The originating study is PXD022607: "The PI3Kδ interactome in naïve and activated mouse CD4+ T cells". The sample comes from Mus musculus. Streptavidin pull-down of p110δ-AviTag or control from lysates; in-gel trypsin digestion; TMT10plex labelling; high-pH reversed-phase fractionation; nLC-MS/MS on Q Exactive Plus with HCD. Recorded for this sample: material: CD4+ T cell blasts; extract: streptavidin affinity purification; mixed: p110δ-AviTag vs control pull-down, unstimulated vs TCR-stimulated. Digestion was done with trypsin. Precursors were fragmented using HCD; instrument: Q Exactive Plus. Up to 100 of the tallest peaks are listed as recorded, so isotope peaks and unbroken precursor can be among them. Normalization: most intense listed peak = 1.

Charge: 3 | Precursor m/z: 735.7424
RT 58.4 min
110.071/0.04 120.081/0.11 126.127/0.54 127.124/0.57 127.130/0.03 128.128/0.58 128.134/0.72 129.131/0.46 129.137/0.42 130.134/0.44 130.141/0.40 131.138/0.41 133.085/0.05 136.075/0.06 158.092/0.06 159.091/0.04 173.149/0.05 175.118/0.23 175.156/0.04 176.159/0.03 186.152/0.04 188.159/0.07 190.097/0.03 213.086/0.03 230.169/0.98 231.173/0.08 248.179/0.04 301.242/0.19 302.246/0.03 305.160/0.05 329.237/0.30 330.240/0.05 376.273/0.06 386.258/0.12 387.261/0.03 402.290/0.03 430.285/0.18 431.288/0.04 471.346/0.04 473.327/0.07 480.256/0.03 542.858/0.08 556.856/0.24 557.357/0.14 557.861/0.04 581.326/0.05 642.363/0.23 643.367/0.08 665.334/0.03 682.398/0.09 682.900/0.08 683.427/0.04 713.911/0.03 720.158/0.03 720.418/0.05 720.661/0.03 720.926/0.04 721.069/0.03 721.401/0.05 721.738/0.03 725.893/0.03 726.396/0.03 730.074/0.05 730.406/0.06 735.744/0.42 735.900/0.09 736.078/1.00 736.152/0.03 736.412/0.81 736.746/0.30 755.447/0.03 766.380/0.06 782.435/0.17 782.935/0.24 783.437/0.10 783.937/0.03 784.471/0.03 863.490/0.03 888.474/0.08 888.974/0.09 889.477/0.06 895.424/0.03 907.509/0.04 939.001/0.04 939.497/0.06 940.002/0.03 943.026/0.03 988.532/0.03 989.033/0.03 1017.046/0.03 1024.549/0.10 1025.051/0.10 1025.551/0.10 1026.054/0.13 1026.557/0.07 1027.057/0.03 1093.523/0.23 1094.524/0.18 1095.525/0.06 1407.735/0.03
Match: [TMT6plex]-VTPDLK[TMT6plex]PTETANSAFR, probability 99%
PTMs: a TMT 6/10/11-plex tag on the N-terminus and a TMT 6/10/11-plex tag on K6
Intensity explained: 85%
Taxon: Mus musculus
Peak assignments: 736.078 = precursor+++ M+1, 230.169 = tag ion, 736.412 = precursor+++ M+2, 128.134 = tag reporter, 128.128 = tag reporter, 127.124 = tag reporter, 126.127 = tag reporter, 129.131 = tag reporter, 130.134 = tag reporter, 129.137 = tag reporter, 735.744 = precursor+++, 131.138 = tag reporter, 130.141 = tag reporter, 736.746 = precursor+++ M+3, 329.237 = b1, 782.935 = y12++ M+1, 556.856 = b6++, 175.118 = y1, 1093.523 = y10, 642.363 = b4, 301.242 = a1, 1094.524 = y10 M+1, 430.285 = b2, 782.435 = y12++, 557.357 = b6++ M+1, 120.081 = imm. F, 783.437 = y12++ M+2, 888.974 = y14++ M+1, 888.474 = y14++, 643.367 = b4 M+1, 231.173 = tag ion M+1, 889.477 = y14++ M+2, 158.092 = y1-NH3, 939.497 = y15++ M+1, 1095.525 = y10 M+2, 730.406 = precursor-NH3+++ M+1, 766.380 = y7, 730.074 = precursor-NH3+++, 305.160 = y2-NH3, 330.240 = b1 M+1, 939.001 = y15++, 471.346 = LK[TMT6plex] internal, 683.427 = PDLK[TMT6plex] internal, 431.288 = b2 M+1, 557.861 = b6++ M+2, 480.256 = y4, 940.002 = y15++ M+2, 213.086 = PD internal, 127.130 = tag reporter, 895.424 = y8, 665.334 = y6, 402.290 = a2, 726.396 = y11++ M+1, 302.246 = a1 M+1, 783.937 = y12++ M+3, 755.447 = b5, 725.893 = y11++, 863.490 = b12++